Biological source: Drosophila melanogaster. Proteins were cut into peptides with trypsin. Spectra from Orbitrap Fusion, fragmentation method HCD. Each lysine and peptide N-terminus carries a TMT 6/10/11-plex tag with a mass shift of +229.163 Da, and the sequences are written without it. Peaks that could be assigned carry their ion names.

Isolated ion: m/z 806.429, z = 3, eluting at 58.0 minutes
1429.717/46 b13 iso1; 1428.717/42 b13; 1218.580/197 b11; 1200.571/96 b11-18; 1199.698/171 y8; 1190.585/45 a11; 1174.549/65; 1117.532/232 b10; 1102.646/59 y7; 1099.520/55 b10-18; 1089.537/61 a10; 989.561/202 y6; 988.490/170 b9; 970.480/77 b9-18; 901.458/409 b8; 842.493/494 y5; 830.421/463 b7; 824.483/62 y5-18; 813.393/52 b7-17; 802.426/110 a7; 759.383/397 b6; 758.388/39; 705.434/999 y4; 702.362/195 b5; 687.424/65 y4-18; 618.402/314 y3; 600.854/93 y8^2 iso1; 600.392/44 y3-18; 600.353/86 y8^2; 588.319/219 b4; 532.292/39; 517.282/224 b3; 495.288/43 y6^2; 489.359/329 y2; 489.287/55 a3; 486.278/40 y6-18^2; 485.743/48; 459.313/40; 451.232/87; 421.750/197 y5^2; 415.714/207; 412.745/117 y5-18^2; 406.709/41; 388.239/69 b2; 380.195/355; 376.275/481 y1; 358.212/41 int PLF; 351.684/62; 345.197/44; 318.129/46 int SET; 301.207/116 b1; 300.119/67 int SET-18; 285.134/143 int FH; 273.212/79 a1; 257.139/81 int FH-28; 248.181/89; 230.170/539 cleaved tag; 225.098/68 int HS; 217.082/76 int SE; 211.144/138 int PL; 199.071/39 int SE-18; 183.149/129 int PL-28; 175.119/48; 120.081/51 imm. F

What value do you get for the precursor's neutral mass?
First m/z − 1.00728, then × 3: 2416.265 Da.

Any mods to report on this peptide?
None.

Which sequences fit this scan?
ASEANGAASETPLFHSELK (confident)

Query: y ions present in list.
y1, y2, y3, y4, y5, y6, y7 and y8.

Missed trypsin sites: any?
Missed cleavages: none.

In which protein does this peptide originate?
Eukaryotic translation initiation factor 2D (eIF2D, Q9NG60), residues 355 to 373.

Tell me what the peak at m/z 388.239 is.
What appears at m/z 388.239 is b2, namely the first 2 residues (AS), charge 1+.